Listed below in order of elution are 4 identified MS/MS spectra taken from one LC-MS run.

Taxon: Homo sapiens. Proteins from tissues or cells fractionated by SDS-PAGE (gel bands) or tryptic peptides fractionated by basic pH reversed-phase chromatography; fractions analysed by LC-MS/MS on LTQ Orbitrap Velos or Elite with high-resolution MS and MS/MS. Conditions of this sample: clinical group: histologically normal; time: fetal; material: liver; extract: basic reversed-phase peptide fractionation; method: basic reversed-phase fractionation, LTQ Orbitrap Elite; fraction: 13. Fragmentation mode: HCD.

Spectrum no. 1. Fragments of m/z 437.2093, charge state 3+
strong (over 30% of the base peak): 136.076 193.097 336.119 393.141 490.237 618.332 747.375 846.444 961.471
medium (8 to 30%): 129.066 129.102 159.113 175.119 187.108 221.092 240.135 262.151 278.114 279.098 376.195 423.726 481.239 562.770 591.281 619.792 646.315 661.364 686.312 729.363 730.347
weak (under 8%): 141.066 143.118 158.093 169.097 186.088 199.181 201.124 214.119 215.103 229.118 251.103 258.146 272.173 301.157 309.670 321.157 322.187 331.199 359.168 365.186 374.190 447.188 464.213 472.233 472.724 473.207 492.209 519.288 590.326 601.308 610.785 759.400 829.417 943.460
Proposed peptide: AGGYDVEKNNSR
Confidence in the match: secure, 99%
Modified residues: none
Precursor error: +0.2 ppm
Protein's organism: Homo sapiens
Peak labels: y1+ 175.119; y2+ 262.151; y3+ 376.195; y4+ 490.237; y5+ 618.332; y5++ 309.670; y6+ 747.375; y6++ 374.190; y7+ 846.444; y7++ 423.726; y8+ 961.471; y8++ 481.239; y9++ 562.770; y10++ 591.281; y11++ 619.792; b2+ 129.066; b3+ 186.088; y3-NH3+ 359.168; y4-NH3+ 473.207; y5-NH3+ 601.308; y5-NH3++ 301.157; y6-H2O+ 729.363; y6-NH3+ 730.347; y6-H2O++ 365.186; y7-NH3+ 829.417; y8-H2O+ 943.460; y8-NH3++ 472.724; y11-H2O++ 610.785; a3+ 158.093; DV-CO internal 187.108; GY-CO internal 193.097; VE-CO internal 201.124; DV internal 215.103; GY internal 221.092; VE internal 229.118; EK-H2O internal 240.135; YD-CO internal 251.103; EK internal 258.146; GGY internal 278.114; YD internal 279.098; GYD internal 336.119; GGYD internal 393.141; imm Y 136.076

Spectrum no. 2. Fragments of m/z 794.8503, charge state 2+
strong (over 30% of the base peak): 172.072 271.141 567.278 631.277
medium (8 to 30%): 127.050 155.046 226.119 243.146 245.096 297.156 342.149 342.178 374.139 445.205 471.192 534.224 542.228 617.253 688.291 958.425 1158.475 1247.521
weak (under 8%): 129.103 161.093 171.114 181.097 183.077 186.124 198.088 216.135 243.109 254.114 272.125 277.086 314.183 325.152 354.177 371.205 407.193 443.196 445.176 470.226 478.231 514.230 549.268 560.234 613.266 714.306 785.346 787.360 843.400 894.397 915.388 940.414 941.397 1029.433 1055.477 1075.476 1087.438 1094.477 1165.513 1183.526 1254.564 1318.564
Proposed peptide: GNVAGDSKNDPPM[Oxidation]EAA
Confidence in the match: secure, 99%
Modified residues: oxidation on M13
Precursor error: +1.6 ppm
Peak labels: y2+ 161.093; y5+ 534.224; y6+ 631.277; y10+ 1075.476; y12+ 1247.521; y13+ 1318.564; b2+ 172.072; b3+ 271.141; b4+ 342.178; b6+ 514.230; b9+ 843.400; b10+ 958.425; b11+ 1055.477; y3-H2O+ 272.125; y5-CH4SO+ 470.226; y6-CH4SO+ 567.278; y6-H2O+ 613.266; y12-CH4SO+ 1183.526; y13-CH4SO+ 1254.564; b2-NH3+ 155.046; b3-NH3+ 254.114; b4-NH3+ 325.152; b10-H2O+ 940.414; b10-NH3+ 941.397; a3+ 243.146; a4+ 314.183; VA internal 171.114; SK internal 216.135; PM[Oxidation] internal 245.096; M[Oxidation]E internal 277.086; PPM[Oxidation] internal 342.149; PM[Oxidation]E internal 374.139; PM[Oxidation]EA internal 445.176; DSKN internal 445.205; PPM[Oxidation]E internal 471.192; PPM[Oxidation]EA internal 542.228

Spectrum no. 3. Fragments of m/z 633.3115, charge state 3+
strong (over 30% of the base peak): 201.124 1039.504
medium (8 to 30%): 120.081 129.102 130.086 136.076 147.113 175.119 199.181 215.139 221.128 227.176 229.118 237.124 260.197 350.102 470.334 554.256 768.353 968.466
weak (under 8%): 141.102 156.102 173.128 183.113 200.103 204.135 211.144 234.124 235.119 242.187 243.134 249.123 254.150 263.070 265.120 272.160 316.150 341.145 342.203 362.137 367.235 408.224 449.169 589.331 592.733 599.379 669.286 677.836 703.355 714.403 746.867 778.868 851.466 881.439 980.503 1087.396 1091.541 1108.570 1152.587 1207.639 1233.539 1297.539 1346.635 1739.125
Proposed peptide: DLLSDM[Oxidation]VQEHDEPILK
Confidence in the match: secure, 99%
Modified residues: oxidation on M6
Precursor error: -0.6 ppm
Protein's organism: Homo sapiens
Peak labels: y1+ 147.113; y2+ 260.197; y4+ 470.334; y5+ 599.379; y6+ 714.403; y7+ 851.466; y8+ 980.503; y9+ 1108.570; y10+ 1207.639; y11++ 677.836; y13++ 778.868; b2+ 229.118; b3+ 342.203; y1-H2O+ 129.102; y1-NH3+ 130.086; y2-H2O+ 242.187; y9-NH3+ 1091.541; y13-CH4SO++ 746.867; a2+ 201.124; LL-CO internal 199.181; PI internal 211.144; LL internal 227.176; DM[Oxidation] internal 263.070; LSD internal 316.150; SDM[Oxidation] internal 350.102; DM[Oxidation]V internal 362.137; SDM[Oxidation]V internal 449.169

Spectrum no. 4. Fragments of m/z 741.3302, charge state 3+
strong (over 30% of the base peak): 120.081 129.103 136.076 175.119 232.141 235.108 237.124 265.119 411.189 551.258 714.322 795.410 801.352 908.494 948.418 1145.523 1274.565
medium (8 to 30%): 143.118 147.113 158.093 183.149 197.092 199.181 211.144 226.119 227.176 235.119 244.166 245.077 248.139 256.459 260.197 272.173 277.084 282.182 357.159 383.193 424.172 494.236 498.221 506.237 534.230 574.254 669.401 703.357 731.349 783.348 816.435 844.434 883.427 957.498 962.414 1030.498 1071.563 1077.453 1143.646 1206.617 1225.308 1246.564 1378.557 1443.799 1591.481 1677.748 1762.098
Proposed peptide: DFSRPQLGEDEFSYGFDGR
Confidence in the match: secure, 99%
Modified residues: none
Precursor error: -1.1 ppm
Protein's organism: Homo sapiens
Peak labels: y1+ 175.119; y2+ 232.141; y4+ 494.236; y5+ 551.258; y6+ 714.322; y7+ 801.352; y8+ 948.418; y12+ 1378.557; b4+ 506.237; b6+ 731.349; b7+ 844.434; b9+ 1030.498; b10+ 1145.523; b11+ 1274.565; y1-NH3+ 158.093; y5-NH3+ 534.230; y7-H2O+ 783.348; a2+ 235.108; a6+ 703.357; a7+ 816.435; a11+ 1246.564; PQ internal 226.119; ED internal 245.077; imm F 120.081; imm Y 136.076